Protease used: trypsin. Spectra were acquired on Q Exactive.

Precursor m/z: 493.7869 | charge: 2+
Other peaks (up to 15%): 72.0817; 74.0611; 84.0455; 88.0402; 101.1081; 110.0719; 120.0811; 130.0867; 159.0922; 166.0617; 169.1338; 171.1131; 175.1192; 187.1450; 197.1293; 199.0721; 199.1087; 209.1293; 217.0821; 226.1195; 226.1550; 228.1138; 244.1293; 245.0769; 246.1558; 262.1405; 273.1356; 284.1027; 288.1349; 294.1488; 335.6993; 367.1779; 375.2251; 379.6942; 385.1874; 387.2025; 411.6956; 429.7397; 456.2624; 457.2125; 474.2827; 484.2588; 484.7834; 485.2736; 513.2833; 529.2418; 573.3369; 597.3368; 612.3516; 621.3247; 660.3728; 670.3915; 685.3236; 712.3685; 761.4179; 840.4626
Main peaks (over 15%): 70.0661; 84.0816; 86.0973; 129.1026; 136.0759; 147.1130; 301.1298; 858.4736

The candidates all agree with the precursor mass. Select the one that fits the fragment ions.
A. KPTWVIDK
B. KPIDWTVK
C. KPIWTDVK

The peptide is KPTWVIDK (A).

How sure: 99%
Fragment ions:
imm K-NH3 84.0816
y1-H2O 129.1026
y1 147.1130
imm P 70.0661
imm L/I 86.0973
y7 858.4736
y1-NH3 130.0867
y2 262.1405
b2 226.1550
imm V 72.0817
y6 761.4179
a1 101.1081
internal PTWV 484.2588
prec-NH3++ 485.2736
y3 375.2251
internal PTW 385.1874
y7++ 429.7397
b7 840.4626
y5 660.3728
imm T 74.0611
b2-NH3 209.1293
b5 612.3516
internal PTWVI 597.3368
internal PTWVID 712.3685
imm W 159.0922
y2-H2O 244.1293
internal PTW-H2O 367.1779
internal TWV 387.2025
prec-H2O++ 484.7834
imm D 88.0402
b4 513.2833